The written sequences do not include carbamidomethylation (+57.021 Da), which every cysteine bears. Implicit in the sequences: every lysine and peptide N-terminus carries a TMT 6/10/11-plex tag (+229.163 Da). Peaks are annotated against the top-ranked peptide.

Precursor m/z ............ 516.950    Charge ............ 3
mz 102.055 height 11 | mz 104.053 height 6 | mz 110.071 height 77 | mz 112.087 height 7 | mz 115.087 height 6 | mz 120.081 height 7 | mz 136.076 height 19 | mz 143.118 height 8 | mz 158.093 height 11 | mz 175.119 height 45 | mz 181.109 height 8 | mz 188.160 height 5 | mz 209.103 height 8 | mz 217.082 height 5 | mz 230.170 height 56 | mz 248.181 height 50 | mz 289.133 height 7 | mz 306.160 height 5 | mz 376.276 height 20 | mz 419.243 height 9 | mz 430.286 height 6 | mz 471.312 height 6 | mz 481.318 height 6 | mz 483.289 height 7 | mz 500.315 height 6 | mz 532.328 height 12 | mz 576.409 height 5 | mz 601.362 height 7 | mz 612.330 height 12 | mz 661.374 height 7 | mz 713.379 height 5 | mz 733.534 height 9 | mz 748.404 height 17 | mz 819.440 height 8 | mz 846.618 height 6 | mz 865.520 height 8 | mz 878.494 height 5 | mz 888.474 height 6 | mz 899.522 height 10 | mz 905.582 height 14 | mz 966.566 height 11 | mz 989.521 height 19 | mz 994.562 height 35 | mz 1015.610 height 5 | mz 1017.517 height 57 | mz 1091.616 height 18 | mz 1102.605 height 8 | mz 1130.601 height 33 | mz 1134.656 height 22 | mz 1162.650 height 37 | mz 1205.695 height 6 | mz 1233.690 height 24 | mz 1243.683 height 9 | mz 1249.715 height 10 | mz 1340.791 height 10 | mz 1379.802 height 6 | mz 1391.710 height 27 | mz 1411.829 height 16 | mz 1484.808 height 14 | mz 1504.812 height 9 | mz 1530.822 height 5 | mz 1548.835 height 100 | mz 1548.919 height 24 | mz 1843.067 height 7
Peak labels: 1548.835 -> prec, 1017.517 -> b7, 230.170 -> intact tag, 175.119 -> y1, 1130.601 -> b8, 989.521 -> a7, 748.404 -> y6, 532.328 -> y4, 612.330 -> b3-NH3, 158.093 -> y1-NH3, 102.055 -> imm E, 1243.683 -> b9, 419.243 -> y3, 819.440 -> y7, 1102.605 -> a8, 483.289 -> b2-NH3, 661.374 -> y5, 289.133 -> y2-NH3, 601.362 -> a3, 112.087 -> imm R-NH3, 500.315 -> b2, 104.053 -> imm M, 888.474 -> b6, 713.379 -> b4-NH3, 306.160 -> y2
Sequence: NRETASELLMR, 0.99
Chemical formula: C61[13C]4H114N19[15N]O21S
Calculated monoisotopic mass: 1547.8293 Da
Explained intensity: 45%
Bond coverage: 8 of 10
From protein: Spectrin beta chain, non-erythrocytic 1 (SPTBN1, Q01082)
Taxon: Homo sapiens
Measured neutral mass: 1547.828 Da

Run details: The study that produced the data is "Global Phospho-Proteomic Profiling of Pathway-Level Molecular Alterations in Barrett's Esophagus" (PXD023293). The sample derives from Homo sapiens. The digest was prepared with trypsin. What were the spectra measured on? Q Exactive HF-X. Note that fragments of known charge are reported as if singly charged.